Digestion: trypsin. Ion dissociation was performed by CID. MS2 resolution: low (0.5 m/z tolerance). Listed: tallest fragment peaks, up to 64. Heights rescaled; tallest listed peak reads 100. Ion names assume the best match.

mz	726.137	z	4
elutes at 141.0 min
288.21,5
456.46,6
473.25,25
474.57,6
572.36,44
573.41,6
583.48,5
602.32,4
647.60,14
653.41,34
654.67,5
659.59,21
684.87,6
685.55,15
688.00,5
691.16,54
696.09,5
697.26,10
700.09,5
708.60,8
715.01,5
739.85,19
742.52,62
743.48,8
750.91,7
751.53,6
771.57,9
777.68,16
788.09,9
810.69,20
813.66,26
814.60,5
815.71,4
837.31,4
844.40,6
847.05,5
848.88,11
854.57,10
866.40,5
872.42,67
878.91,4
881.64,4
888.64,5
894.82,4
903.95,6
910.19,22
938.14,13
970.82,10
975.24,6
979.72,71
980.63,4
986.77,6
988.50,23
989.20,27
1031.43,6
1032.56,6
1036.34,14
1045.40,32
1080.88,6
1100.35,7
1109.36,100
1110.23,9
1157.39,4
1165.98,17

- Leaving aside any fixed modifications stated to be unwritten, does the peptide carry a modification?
  No reportable modification.

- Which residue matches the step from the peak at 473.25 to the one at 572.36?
  Between the peaks lies a gap of 99.11, matching valine (V), for which the residue mass is 99.07.

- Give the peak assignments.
  288.21: y2, 473.25: y4, 572.36: y5, 685.55: y6, 742.52: y7, 813.66: y8, 888.64: b16++, 938.14: b17++, 988.50: b18++, 659.59: b18+++, 1045.40: b19++, 1109.36: b21++, 739.85: b21+++, 810.69: b23+++, 872.42: b25+++, 910.19: b26+++, 979.72: b18-H2O++, 1036.34: b19-H2O++ or b9-NH3, 1165.98: b22++ or y22-NH3++, 573.41: y5 isotope, 743.48: y7 isotope, 814.60: y8 isotope

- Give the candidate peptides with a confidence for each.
  ETNIPVFHDDQHGTAIVTLAGLVNALR
Posterior probability: 0.99